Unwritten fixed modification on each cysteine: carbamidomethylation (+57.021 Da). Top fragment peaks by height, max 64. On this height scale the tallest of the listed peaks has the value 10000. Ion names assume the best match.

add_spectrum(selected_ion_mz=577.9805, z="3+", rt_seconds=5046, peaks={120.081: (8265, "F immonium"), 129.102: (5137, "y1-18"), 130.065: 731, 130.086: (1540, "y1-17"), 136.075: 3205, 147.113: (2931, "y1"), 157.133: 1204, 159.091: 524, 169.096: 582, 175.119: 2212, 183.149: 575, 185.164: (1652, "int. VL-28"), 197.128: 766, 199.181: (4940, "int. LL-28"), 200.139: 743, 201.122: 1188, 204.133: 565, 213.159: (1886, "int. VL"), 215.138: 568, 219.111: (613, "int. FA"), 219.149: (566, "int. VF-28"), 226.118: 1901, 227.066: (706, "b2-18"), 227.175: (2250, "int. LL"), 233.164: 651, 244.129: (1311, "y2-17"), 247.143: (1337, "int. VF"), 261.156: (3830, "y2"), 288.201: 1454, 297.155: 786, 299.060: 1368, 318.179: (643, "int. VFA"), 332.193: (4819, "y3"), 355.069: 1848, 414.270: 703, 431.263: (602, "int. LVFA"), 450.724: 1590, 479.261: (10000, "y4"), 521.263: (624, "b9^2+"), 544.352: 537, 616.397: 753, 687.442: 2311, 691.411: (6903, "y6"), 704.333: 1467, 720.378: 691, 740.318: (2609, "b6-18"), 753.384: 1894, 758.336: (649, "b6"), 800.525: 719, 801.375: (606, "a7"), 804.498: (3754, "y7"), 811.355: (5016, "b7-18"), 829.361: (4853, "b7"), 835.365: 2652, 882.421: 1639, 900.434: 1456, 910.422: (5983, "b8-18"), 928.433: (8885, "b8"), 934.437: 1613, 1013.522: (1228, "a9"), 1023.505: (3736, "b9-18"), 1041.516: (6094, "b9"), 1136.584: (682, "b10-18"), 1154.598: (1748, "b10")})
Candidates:
1. EDELRDAVLLVFANK - 99%
Formula: C77H126N20O25
Monoisotopic mass: 1730.9203 Da
Precursor mass error: -0.4 ppm
Intensity explained: 73%
Bonds covered: 9 of 14
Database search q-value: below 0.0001
From protein: ADP-ribosylation factor (A0A7M6UCP8)
Protein positions: 113-127
Organism: Nasonia vitripennis
Precursor neutral mass: 1730.920 Da
Likely interfering peptide: THPPAAEMVLAAITALK (3+, m/z 578.66): 616.40 is y6 | 687.44 is y7 | 704.33 is b7 | 800.53 is y8 | 934.44 is b9

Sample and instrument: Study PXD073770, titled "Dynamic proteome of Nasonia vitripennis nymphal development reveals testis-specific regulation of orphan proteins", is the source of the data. The sample is from Nasonia vitripennis. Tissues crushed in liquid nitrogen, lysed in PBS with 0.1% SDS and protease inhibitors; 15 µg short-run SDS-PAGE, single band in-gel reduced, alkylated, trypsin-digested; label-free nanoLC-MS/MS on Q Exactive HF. Protein digestion was performed with trypsin. The peptides were measured on Q Exactive HF.